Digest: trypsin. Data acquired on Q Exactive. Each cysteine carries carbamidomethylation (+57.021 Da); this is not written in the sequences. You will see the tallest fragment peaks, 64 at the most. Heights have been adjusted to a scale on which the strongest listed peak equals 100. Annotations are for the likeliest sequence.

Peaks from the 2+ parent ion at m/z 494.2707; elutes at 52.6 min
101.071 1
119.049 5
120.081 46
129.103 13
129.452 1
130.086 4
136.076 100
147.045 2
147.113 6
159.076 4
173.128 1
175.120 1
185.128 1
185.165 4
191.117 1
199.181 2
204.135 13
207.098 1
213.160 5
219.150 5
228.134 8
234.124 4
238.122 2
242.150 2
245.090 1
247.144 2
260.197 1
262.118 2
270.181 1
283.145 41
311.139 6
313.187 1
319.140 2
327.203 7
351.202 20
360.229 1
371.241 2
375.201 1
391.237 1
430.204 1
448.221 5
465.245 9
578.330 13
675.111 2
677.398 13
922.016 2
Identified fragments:
mz,ion
120.081,imm(F)
129.103,y1-18
130.086,y1-17
136.076,imm(Y)
147.113,y1
185.165,internal VL-28
204.135,y2
213.160,internal VL
219.150,internal FV-28
228.134,internal LN
234.124,internal NF-28
247.144,internal FV
262.118,internal NF
283.145,a2
311.139,b2
319.140,internal NFG
327.203,internal VLN
351.202,y3
360.229,internal FVL
375.201,internal LNF
448.221,y4-17
465.245,y4
578.330,y5
677.398,y6
Possible peptides:
1. YFVLNFGK [99%]
Modifications: none | Formula: C50H70N10O11 | Explained intensity: 90% | Bonds covered: 6 of 7 | Protein match: Uncharacterized AAA domain-containing protein ycf46 (TPE_2130, S6A8X8) | Location: 128-135 | Neutral mass: 986.527 Da